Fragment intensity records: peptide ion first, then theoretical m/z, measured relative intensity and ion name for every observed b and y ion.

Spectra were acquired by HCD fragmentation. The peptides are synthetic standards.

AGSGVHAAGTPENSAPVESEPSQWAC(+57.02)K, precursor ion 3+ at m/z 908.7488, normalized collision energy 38
129.066 5 b2
147.113 16 y1
216.098 13 b3
273.119 11 b4
307.143 79 y2
372.188 7 b5
378.181 60 y3
405.199 2 b10²⁺
438.705 5 y7²⁺
453.725 5 b11²⁺
509.247 65 b6
518.246 5 b12²⁺
564.260 62 y4
575.268 5 b13²⁺
580.284 73 b7
611.264 4 y10²⁺
618.784 7 b14²⁺
651.321 46 b8
654.302 1 b15²⁺
692.318 14 y5
708.342 32 b9
779.350 14 y6
809.390 84 b10
860.400 2 b19²⁺
876.403 100 y7
906.443 3 b11
1005.446 7 y8
1035.485 20 b12
1092.478 20 y9
1149.528 5 b13
1221.521 19 y10
1236.560 5 b14
1289.567 9 b26²⁺
1307.597 7 b15
1320.589 5 y11
1417.642 22 y12

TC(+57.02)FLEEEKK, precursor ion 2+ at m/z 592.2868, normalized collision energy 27
147.113 9 y1
262.086 54 b2
275.208 14 y2
404.250 5 y3
409.154 15 b3
461.748 4 y7²⁺
522.238 4 b4
533.293 8 y4
541.763 26 y8²⁺
651.281 3 b5
662.336 23 y5
775.420 37 y6
780.323 2 b6
909.366 3 b7
922.488 100 y7
1037.461 2 b8
1082.519 4 y8

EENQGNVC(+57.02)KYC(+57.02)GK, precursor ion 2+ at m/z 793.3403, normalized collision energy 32
147.113 14 y1
204.134 56 y2
259.092 23 b2
364.165 77 y3
373.135 13 b3
501.194 4 b4
527.228 72 y4
543.247 11 y9²⁺
607.276 18 y10²⁺
655.323 40 y5
664.298 50 y11²⁺
672.258 3 b6
728.819 14 y12²⁺
771.327 13 b7
815.354 75 y6
914.422 36 y7
1028.465 27 y8
1085.487 100 y9
1213.545 10 y10
1222.516 9 b10
1327.588 11 y11
1382.546 3 b11

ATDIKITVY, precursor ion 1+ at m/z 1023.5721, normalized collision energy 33
173.092 4 b2
288.119 100 b3
401.203 58 b4
529.298 21 b5
623.376 16 y5
642.382 81 b6
736.460 5 y6
743.430 32 b7
842.498 13 b8

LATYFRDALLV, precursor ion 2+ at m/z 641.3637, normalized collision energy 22
118.086 15 y1
185.128 28 b2
231.170 85 y2
286.176 12 b3
344.254 5 y3
434.222 2 b7²⁺
449.239 2 b4
469.740 16 b8²⁺
498.779 1 y8²⁺
526.282 63 b9²⁺
530.318 1 y5
549.303 10 y9²⁺
582.824 52 b10²⁺
584.822 1 y10²⁺
596.308 1 b5
686.420 5 y6
752.409 2 b6
833.488 12 y7
867.436 7 b7
938.473 19 b8
996.551 9 y8
1051.557 100 b9
1097.599 20 y9
1164.641 16 b10
1168.636 3 y10

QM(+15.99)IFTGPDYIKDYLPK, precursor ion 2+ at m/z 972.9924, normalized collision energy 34
147.113 21 y1
244.166 100 y2
276.101 33 b2
357.250 7 y3
389.185 10 b3
635.340 10 y5
763.435 13 y6
1251.662 8 y10
1308.683 9 y11
1409.731 18 y12
1556.800 11 y13

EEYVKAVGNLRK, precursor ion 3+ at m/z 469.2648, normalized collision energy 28
147.113 5 y1
152.111 1 y2²⁺
208.653 2 y3²⁺
259.092 18 b2
265.674 7 y4²⁺
294.185 28 y5²⁺
303.214 6 y2
343.719 11 y6²⁺
379.238 25 y7²⁺
410.216 1 b7²⁺
416.298 12 y3
422.156 2 b3
443.285 100 y8²⁺
492.819 48 y9²⁺
521.224 1 b4
530.341 12 y4
574.351 71 y10²⁺
587.362 54 y5
630.341 6 b11²⁺
638.872 10 y11²⁺
649.319 1 b5
686.431 10 y6
720.356 1 b6
757.468 13 y7
885.563 4 y8

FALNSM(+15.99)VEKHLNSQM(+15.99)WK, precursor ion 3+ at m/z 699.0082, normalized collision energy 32
147.113 7 y1
219.113 100 b2
332.197 9 b3
333.192 18 y2
446.240 3 b4
480.228 9 y3
530.256 10 y8²⁺
533.272 2 b5
587.290 1 b10²⁺
594.303 7 y9²⁺
608.286 4 y4
643.832 2 b11²⁺
658.824 5 y10²⁺
695.318 11 y5
700.853 2 b12²⁺
708.359 9 y11²⁺
744.369 1 b13²⁺
779.376 1 b7
781.876 5 y12²⁺
808.398 2 b14²⁺
809.361 20 y6
825.392 23 y13²⁺
881.916 1 b15²⁺
882.414 27 y14²⁺
922.445 13 y7
938.956 19 y15²⁺
974.474 5 y16²⁺
1059.504 13 y8
1187.599 5 y9
1316.642 4 y10
1415.710 1 y11

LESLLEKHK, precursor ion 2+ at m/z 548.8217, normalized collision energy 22
147.113 61 y1
243.134 71 b2
284.172 42 y2
330.166 14 b3
412.267 30 y3
427.758 100 y7²⁺
443.250 8 b4
475.769 7 b8²⁺
492.280 28 y8²⁺
541.309 31 y4
654.393 25 y5
685.377 28 b6
767.477 14 y6
813.472 30 b7
854.509 93 y7
983.552 8 y8

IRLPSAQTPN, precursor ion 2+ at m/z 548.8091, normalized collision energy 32
133.061 8 y1
230.114 100 y2
270.192 5 b2
331.161 18 y3
383.277 6 b3
383.732 7 b7²⁺
434.256 6 b8²⁺
567.361 5 b5
638.398 18 b6
766.457 47 b7
867.505 70 b8